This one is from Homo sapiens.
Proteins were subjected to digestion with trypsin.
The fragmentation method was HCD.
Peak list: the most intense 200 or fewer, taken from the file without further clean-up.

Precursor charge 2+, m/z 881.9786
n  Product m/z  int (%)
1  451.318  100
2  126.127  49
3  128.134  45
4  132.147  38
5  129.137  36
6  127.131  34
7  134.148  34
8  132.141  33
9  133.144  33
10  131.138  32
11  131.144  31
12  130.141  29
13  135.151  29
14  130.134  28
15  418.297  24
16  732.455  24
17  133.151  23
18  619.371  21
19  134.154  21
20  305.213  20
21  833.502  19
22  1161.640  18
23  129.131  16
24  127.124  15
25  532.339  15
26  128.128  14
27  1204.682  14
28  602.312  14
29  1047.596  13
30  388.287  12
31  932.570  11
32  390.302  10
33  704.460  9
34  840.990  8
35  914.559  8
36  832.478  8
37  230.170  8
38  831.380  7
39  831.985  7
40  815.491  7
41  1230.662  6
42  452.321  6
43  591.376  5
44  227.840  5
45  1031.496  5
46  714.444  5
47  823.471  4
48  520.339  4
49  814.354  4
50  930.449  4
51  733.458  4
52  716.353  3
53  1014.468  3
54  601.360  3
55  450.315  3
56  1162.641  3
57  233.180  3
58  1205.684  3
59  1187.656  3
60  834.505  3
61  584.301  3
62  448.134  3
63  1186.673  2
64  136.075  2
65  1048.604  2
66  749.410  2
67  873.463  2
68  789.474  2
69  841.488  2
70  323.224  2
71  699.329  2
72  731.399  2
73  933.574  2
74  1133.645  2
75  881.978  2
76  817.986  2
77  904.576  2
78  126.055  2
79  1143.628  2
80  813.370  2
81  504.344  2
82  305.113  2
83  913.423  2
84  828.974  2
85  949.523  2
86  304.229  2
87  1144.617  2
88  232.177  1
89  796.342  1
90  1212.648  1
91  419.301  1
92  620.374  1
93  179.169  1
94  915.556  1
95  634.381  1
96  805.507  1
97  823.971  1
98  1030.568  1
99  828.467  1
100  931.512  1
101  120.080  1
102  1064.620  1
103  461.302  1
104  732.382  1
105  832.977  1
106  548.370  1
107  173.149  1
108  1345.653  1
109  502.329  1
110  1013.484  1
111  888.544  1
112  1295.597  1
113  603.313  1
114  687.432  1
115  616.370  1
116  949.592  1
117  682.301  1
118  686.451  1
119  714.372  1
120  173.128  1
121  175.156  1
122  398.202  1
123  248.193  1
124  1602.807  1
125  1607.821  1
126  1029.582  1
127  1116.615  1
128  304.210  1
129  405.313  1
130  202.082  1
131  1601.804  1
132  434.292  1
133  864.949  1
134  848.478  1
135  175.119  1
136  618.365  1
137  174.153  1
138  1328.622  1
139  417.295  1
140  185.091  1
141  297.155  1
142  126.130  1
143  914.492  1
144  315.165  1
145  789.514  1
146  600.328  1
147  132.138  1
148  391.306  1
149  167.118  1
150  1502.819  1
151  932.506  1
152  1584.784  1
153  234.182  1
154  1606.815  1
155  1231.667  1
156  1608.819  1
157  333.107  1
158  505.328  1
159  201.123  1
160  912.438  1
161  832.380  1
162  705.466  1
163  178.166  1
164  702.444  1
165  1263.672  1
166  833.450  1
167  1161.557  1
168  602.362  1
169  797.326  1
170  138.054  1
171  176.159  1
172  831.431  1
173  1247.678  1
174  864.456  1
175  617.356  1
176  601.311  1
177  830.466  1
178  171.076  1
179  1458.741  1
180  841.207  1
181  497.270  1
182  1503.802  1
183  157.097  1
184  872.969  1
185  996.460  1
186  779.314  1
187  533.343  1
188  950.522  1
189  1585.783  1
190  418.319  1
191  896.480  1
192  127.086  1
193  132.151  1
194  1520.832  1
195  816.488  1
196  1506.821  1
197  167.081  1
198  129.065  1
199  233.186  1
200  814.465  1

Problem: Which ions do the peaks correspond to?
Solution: 126.127 (reporter), 126.130 (reporter), 127.124 (reporter), 127.131 (reporter), 128.128 (reporter), 128.134 (reporter), 129.131 (reporter), 129.137 (reporter), 130.134 (reporter), 130.141 (reporter), 131.138 (reporter), 131.144 (reporter), 132.138 (reporter), 132.141 (reporter), 132.147 (reporter), 132.151 (reporter), 133.144 (reporter), 133.151 (reporter), 134.148 (reporter), 134.154 (reporter), 135.151 (reporter), 173.128 (SI-CO internal), 201.123 (SI internal), 202.082 (NS internal), 297.155 (NSI-H2O internal), 305.213 (whole tag), 315.165 (NSI internal), 390.302 (a1), 391.306 (a1 isotope), 418.297 (b1), 419.301 (b1 isotope), 434.292 (y1-NH3), 451.318 (y1), 452.321 (y1 isotope), 504.344 (a2), 532.339 (b2), 533.343 (b2 isotope), 584.301 (y2-H2O), 591.376 (a3), 601.360 (b3-H2O), 602.312 (y2), 602.362 (b3-H2O isotope), 603.313 (y2 isotope), 619.371 (b3), 620.374 (b3 isotope), 699.329 (y3-NH3), 704.460 (a4), 705.466 (a4 isotope), 714.444 (b4-H2O), 716.353 (y3), 732.455 (b4), 733.458 (b4 isotope), 805.507 (a5), 813.370 (y4-H2O), 814.354 (y4-NH3), 815.491 (b5-H2O), 816.488 (b5-H2O isotope), 831.380 (y4), 832.380 (y4 isotope), 833.502 (b5), 834.505 (b5 isotope), 872.969 (precursor-H2O 2+), 873.463 (precursor-NH3 2+), 881.978 (precursor 2+), 904.576 (a6), 912.438 (y5-H2O), 913.423 (y5-NH3), 914.559 (b6-H2O), 915.556 (b6-H2O isotope), 930.449 (y5), 932.570 (b6), 933.574 (b6 isotope), 1013.484 (y6-H2O), 1014.468 (y6-NH3), 1029.582 (b7-H2O), 1030.568 (b7-NH3), 1031.496 (y6), 1047.596 (b7), 1048.604 (b7 isotope), 1133.645 (a8), 1143.628 (b8-H2O), 1144.617 (b8-NH3), 1161.640 (b8), 1162.641 (b8 isotope), 1295.597 (b9-NH3), 1328.622 (y9-NH3), 1345.653 (y9)

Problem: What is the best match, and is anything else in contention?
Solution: (tmtpro)-INSITVDNC(triox)K(tmtpro)
Posterior probability: 0.90

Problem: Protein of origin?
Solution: Adenylyl cyclase-associated protein 1 (CAP1, Q01518), residues 367 to 376.

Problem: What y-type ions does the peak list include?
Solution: y1, y2, y3, y4, y5, y6 and y9.

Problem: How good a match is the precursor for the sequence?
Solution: The computed m/z is 881.9787; the error is therefore -0.1 ppm.

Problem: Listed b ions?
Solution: b1, b2, b3, b4, b5, b6, b7 and b8.